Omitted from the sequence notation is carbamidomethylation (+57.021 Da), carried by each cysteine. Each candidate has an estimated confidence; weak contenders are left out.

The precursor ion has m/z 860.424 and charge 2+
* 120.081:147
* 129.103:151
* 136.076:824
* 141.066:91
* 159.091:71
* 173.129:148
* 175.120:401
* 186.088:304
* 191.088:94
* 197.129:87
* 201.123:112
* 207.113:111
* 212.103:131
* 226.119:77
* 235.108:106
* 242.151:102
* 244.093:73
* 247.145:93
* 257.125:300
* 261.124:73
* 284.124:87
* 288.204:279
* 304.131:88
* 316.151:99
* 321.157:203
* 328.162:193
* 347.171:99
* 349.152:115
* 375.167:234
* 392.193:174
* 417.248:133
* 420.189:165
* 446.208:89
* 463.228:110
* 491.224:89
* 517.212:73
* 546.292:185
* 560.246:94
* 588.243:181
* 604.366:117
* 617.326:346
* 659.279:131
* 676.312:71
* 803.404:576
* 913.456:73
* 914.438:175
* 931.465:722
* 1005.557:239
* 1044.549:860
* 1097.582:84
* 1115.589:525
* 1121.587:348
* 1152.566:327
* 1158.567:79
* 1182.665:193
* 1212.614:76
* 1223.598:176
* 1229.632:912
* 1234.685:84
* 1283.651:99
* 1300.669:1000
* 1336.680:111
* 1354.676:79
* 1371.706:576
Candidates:
1) GGAYAANALQWAEEIR (very high, 99%)
Modified residues: none
Theoretical neutral mass: 1718.8376 Da
Cleavages seen: 13 of 15
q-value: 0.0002
Precursor neutral mass: 1718.833 Da
Assigned peaks:
* 136.076 = imm(Y)
* 159.091 = imm(W)
* 175.120 = y_1
* 186.088 = b_3
* 207.113 = internal AY-CO
* 235.108 = internal AY
* 242.151 = internal LQ
* 257.125 = internal AAN
* 288.204 = y_2
* 321.157 = a_4
* 328.162 = internal AANA
* 349.152 = b_4
* 392.193 = a_5
* 417.248 = y_3
* 420.189 = b_5
* 463.228 = a_6
* 491.224 = b_6
* 546.292 = y_4
* 588.243 = b_7-NH3
* 617.326 = y_5
* 659.279 = b_8-NH3
* 676.312 = b_8
* 803.404 = y_6
* 913.456 = y_7-H2O
* 914.438 = y_7-NH3
* 931.465 = y_7
* 1044.549 = y_8
* 1097.582 = y_9-H2O
* 1115.589 = y_9
* 1212.614 = y_10-NH3
* 1229.632 = y_10
* 1283.651 = y_11-NH3
* 1300.669 = y_11
* 1354.676 = y_12-NH3
* 1371.706 = y_12

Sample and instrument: Sample species: Streptomyces rimosus subsp. rimosus. Experimental condition: material: cells. Proteolysis was carried out with trypsin. The experiment used Q Exactive HF as its mass spectrometer. The peak lists were processed by MaxQuant, which moves fragments of known charge to their 1+ m/z.